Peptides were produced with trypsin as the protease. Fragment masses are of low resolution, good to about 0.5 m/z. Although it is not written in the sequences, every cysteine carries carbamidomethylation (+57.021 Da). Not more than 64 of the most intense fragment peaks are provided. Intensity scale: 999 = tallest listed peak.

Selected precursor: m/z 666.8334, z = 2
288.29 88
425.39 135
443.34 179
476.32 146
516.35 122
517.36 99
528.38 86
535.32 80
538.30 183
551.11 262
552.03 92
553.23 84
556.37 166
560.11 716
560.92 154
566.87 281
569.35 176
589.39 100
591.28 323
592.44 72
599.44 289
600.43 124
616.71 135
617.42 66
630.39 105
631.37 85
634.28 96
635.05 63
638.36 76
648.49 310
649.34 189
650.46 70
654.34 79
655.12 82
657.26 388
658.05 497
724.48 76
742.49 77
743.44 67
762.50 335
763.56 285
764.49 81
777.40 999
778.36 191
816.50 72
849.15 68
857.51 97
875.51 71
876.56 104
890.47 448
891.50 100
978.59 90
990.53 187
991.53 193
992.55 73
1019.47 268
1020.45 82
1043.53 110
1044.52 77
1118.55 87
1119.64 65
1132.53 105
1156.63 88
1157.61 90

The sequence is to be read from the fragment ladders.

The neutral mass is 1331.652 Da for the 2+ precursor at m/z 666.8334.

y fragments, read from the C-terminus, starting with one water and one proton (19.018):
y? 476.32: +457.30 = residues left unassigned
y? 591.28: +114.96 = D
y? 777.40: +186.12 = W
y? 890.47: +113.07 = L/I
y? 1019.47: +129.00 = E
y? 1132.53: +113.06 = L/I
Gap between the last y ion and the whole peptide (MH+): 200.13 = tentatively A + E, or L/I + S, or T + V, order unknown

The b ladder begins at 1.007 (a proton) and is read from the N-terminus:
b? 443.34: +442.33 = residues left unassigned
b? 556.37: +113.03 = L/I
b? 742.49: +186.12 = W
b? 857.51: +115.02 = D
b? 1043.53: +186.02 = W
How far from the last b ion to MH+ minus water? 271.12 = tentatively D + R, order unknown

Result: <gap 200.13>LELWDW<gap 271.12>, incomplete where a mass is shown. Read L as L or I.

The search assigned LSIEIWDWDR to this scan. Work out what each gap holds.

200.13: LS, 200.116 by calculation
271.12: DR, 271.128 by calculation
The whole peptide comes to 1331.651 Da, against 1331.652 measured.

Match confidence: very high
Assignments: 443.34 [b4], 476.32 [y3], 528.38 [a5], 538.30 [b5-H2O], 556.37 [b5], 566.87 [y8^2+], 591.28 [y4], 592.44 [y4 isotope], 658.05 [p-H2O^2+], 724.48 [b6-H2O], 742.49 [b6], 777.40 [y5], 778.36 [y5 isotope], 857.51 [b7], 890.47 [y6], 891.50 [y6 isotope], 1019.47 [y7], 1020.45 [y7 isotope], 1043.53 [b8], 1044.52 [b8 isotope], 1132.53 [y8]